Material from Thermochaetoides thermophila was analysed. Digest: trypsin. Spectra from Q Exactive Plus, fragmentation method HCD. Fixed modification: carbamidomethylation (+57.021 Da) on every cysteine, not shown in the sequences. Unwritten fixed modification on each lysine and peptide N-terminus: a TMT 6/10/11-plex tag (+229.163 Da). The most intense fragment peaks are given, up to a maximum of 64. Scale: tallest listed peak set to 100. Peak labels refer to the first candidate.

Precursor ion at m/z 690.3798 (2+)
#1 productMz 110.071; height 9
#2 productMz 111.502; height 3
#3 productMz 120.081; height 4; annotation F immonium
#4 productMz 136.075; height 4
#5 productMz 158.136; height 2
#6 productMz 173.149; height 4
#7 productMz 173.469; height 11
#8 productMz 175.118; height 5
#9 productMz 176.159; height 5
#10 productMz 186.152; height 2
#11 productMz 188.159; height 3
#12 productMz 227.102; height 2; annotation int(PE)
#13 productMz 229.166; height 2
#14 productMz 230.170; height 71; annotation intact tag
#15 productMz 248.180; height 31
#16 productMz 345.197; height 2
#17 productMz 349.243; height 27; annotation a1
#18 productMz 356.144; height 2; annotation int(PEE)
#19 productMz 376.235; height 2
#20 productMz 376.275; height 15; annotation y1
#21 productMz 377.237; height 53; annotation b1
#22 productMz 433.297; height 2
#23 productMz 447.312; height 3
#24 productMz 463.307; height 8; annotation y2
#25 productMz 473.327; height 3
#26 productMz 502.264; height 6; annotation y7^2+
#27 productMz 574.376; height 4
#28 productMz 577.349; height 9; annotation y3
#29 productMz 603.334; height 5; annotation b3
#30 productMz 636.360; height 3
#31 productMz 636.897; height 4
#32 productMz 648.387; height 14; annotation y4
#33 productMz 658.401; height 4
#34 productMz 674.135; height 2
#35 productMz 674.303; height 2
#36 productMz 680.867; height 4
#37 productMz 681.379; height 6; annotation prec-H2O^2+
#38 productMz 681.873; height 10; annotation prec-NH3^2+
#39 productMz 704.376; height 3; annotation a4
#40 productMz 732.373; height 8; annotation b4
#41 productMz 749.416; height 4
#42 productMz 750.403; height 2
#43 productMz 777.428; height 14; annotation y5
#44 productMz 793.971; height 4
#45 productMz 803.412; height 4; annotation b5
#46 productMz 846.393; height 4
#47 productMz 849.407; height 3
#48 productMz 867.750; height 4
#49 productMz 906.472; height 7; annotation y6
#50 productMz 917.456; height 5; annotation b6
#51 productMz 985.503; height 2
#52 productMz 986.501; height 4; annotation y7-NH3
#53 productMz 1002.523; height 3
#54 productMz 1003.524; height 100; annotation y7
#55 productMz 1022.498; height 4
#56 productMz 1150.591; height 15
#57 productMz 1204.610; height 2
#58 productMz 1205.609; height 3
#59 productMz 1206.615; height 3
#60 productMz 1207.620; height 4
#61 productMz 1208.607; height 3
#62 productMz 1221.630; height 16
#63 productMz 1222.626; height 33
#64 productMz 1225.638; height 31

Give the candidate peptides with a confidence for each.
FPEEANSK - almost certain

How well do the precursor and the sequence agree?
Expected m/z 690.3822; deviation -3.5 ppm.